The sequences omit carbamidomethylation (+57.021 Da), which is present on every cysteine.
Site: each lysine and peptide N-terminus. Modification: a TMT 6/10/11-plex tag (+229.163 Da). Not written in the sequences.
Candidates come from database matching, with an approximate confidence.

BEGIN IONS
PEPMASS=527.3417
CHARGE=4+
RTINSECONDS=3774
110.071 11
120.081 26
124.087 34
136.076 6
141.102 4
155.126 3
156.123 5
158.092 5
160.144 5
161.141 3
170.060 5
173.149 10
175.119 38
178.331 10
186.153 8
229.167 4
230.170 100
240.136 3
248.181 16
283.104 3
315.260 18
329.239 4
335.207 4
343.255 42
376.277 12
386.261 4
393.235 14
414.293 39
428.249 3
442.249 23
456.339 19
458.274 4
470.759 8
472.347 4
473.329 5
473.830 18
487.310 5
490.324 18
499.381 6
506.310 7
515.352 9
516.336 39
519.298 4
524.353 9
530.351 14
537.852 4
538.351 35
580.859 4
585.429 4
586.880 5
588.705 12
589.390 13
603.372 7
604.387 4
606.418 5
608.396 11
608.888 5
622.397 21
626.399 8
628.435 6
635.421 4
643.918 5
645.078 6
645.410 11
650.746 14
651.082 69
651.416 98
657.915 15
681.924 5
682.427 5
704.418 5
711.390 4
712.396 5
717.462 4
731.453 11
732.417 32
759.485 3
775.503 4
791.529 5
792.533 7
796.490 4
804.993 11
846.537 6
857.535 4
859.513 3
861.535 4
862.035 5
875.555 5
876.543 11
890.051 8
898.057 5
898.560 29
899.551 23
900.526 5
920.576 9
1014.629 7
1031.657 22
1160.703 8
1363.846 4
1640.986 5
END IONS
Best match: LFVKEPAAFLKR
Certainty: 0.99
Formula: C93[13C]12H171N20[15N]3O21
Explained intensity: 39%
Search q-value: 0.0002
Protein: Titin (TTN, Q8WZ42)
Location: 6907-6918
Taxon: Homo sapiens
Neutral mass: 2105.338 Da
Order not shown by the fragments: L10-K11
Interpreted peaks:
F immonium 120.081
y1-NH3 158.092
y1 175.119
whole tag 230.170
PAA internal 240.136
a1 315.260
b1 343.255
b4++ 473.830
b2 490.324
y2-NH3 515.352
y7++ 516.336
b5++ 538.351
y8++ 580.859
b6++ 586.880
y11+++ 588.705
b3 589.390
b7++ 622.397
y3-NH3 628.435
b8++ 657.915
b9++ 731.453
y9++ 759.485
y4-NH3 775.503
y4 792.533
y5-NH3 846.537
y7-NH3 1014.629
y7 1031.657
y8 1160.703

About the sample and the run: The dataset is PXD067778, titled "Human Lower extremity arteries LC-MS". The sample derives from Homo sapiens. The study screens proteins in lower extremity arteries from patients with type 2 diabetes and from non-diabetic controls to find therapeutic targets for diabetic vascular complications. Three diabetic and three control artery samples, obtained at amputation, were labelled with a 6-plex TMT and measured together in repeated injections. Proteolysis was carried out with trypsin. Fragment spectra were generated by HCD and measured on TripleTOF 5600.